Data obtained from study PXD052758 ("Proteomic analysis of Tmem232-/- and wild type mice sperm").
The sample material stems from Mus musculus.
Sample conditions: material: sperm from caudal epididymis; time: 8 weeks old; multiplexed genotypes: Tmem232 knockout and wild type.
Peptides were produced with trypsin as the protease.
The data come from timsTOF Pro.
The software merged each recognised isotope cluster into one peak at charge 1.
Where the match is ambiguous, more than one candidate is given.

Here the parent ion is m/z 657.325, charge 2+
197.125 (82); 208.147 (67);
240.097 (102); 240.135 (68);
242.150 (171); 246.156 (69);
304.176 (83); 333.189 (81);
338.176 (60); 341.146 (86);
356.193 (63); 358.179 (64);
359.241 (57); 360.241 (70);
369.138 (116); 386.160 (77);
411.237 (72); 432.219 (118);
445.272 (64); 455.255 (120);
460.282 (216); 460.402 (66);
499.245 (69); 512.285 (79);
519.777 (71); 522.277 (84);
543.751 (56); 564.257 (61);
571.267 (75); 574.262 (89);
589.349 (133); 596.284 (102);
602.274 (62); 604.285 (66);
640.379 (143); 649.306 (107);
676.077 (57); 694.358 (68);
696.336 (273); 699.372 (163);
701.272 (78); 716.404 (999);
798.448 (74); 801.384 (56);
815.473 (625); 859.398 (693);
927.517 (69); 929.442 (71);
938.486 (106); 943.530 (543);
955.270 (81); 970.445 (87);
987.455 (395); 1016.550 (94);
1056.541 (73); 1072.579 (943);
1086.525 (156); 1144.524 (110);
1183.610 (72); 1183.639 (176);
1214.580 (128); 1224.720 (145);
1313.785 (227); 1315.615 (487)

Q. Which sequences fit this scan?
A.
  VGAVQYTYEQR (very high)

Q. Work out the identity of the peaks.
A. {"432.219": "y3 +EQR", "696.336": "y5 +TY", "859.398": "y6 +Y", "987.455": "y7 +Q", "1086.525": "y8 +V", "1214.580": "y10 +GA", "455.255": "b5"}

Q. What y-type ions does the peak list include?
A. y3, y5, y6, y7, y8 and y10.

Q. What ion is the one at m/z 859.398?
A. The signal at m/z 859.398 corresponds to y6, namely the last 6 residues (YTYEQR), charge 1+.